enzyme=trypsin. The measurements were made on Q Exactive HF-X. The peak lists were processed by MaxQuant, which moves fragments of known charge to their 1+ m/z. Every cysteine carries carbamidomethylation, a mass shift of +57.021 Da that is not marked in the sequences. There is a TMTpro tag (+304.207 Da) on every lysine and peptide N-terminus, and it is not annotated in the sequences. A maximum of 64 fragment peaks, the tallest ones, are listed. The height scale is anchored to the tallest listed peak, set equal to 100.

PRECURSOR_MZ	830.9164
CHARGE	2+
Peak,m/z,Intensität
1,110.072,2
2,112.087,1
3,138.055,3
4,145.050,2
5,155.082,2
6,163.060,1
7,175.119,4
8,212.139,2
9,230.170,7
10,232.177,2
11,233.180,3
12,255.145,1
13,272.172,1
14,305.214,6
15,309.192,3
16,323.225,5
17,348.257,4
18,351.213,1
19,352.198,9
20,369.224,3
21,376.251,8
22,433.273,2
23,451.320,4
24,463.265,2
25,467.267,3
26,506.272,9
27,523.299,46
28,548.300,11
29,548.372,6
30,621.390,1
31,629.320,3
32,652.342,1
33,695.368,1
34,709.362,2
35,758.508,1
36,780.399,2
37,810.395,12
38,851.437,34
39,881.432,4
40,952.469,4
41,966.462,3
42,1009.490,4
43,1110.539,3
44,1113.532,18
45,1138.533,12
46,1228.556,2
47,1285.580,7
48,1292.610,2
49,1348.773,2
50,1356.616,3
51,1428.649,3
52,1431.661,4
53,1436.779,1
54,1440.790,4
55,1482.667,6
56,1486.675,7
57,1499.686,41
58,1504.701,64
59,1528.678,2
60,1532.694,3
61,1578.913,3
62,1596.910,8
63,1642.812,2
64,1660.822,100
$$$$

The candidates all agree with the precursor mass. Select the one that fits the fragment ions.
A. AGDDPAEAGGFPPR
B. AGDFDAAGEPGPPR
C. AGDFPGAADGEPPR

B fits best.

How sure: 0.99
Peak annotations: 175.119 y1+; 272.172 y2+; 369.224 y3+; 523.299 y5+; 652.342 y6+; 709.362 y7+; 780.399 y8+; 851.437 y9+; 966.462 y10+; 1113.532 y11+; 1228.556 y12+; 1285.580 y13+; 376.251 b1+; 433.273 b2+; 548.300 b3+; 695.368 b4+; 810.395 b5+; 881.432 b6+; 952.469 b7+; 1009.490 b8+; 1138.533 b9+; 1292.610 b11+; 255.145 y2-NH3+; 351.213 y3-H2O+; 352.198 y3-NH3+; 506.272 y5-NH3+; 348.257 a1+; 1110.539 a9+; 1660.822 precursor+; 112.087 imm(R-NH3); 305.214 cleaved tag